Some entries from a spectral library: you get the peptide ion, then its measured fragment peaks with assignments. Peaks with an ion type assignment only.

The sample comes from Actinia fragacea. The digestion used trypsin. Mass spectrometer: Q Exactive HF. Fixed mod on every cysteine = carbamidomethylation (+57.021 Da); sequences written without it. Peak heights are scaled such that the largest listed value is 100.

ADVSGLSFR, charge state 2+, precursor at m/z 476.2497
666.354: 100 (y6)
579.322: 45 (y5)
765.421: 24 (y7)
187.071: 19 (b2)
187.107: 14 (int VS)
159.076: 13 (a2)
409.217: 13 (y3)
175.118: 11 (y1)
120.081: 8 (Imm-F)
522.302: 7 (y4)
880.446: 7 (y8)
648.342: 6 (y6-H2O)
258.144: 6 (a3)
286.138: 5 (b3)
159.112: 4 (int VS-CO)
392.190: 4 (y3-NH3)
305.159: 4 (y2-NH3)
322.186: 3 (y2)
158.091: 3 (y1-NH3)
235.107: 3 (int SF)
201.123: 2 (int LS)
355.160: 2 (b4-H2O)
207.112: 2 (int SF-CO)
302.133: 2 (int DVS)
373.170: 2 (b4)
649.330: 2 (y6-NH3)
226.118: 2 (int VSG-H2O)
747.409: 2 (y7-H2O)
244.129: 2 (int VSG)
143.117: 2 (int GL-CO)
215.102: 2 (int DV)
171.112: 1 (int GL)
562.298: 1 (y5-NH3)
169.097: 1 (int VS-H2O)
173.128: 1 (int LS-CO)
Reliability: confident, 99%